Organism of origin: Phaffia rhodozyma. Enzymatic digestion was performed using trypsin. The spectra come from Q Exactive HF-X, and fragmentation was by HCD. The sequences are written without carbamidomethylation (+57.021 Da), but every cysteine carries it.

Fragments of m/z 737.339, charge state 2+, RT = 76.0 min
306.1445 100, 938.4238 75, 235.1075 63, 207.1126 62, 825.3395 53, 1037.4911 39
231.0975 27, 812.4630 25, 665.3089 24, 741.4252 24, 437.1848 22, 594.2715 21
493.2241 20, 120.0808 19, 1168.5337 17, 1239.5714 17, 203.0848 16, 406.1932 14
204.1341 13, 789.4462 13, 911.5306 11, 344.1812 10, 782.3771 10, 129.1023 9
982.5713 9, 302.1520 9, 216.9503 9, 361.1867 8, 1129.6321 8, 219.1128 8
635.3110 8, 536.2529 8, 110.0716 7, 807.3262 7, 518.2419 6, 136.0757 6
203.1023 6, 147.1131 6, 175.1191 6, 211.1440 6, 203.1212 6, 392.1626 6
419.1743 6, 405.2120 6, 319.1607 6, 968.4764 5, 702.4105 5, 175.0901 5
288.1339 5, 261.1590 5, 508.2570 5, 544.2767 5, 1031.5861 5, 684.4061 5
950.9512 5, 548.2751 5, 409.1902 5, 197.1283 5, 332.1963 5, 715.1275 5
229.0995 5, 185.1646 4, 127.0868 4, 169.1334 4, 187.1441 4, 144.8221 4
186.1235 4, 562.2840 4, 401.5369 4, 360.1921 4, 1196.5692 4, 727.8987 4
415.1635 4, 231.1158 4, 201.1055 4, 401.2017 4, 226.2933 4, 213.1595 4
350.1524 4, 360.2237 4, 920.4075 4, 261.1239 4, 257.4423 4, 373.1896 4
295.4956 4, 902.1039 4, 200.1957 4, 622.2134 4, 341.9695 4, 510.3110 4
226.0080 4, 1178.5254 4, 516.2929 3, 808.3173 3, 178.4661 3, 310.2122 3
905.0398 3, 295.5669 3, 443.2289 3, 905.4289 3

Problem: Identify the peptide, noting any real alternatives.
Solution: SFAMVLCATSSDGK 99%

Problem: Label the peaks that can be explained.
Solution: 147.1131: y_1+ | 204.1341: y_2+ | 319.1607: y_3+ | 406.1932: y_4+ | 493.2241: y_5+ | 594.2715: y_6+ | 665.3089: y_7+ | 825.3395: y_8+ | 938.4238: y_9+ | 1037.4911: y_10+ | 1168.5337: y_11+ | 1239.5714: y_12+ | 235.1075: b_2+ | 306.1445: b_3+ | 437.1848: b_4+ | 536.2529: b_5+ | 129.1023: y_1-H2O+ | 186.1235: y_2-H2O+ | 807.3262: y_8-H2O+ | 808.3173: y_8-NH3+ | 920.4075: y_9-H2O+ | 288.1339: b_3-H2O+ | 419.1743: b_4-H2O+ | 518.2419: b_5-H2O+ | 207.1126: a_2+ | 409.1902: a_4+ | 508.2570: a_5+ | 175.0901: int AM-CO | 185.1646: int VL-CO | 203.0848: int AM | 203.1212: int MV-CO | 213.1595: int VL | 219.1128: int FA | 231.1158: int MV | 302.1520: int AMV | 350.1524: int FAM | 373.1896: int VLC | 120.0808: immonium F

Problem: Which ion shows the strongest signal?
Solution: At m/z 306.1445 the ion is b_3+, which denotes the first 3 residues (SFA), charge 1+.

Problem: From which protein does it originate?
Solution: Nucleic acid-binding protein (A0A0F7SIR2), residues 312 to 325.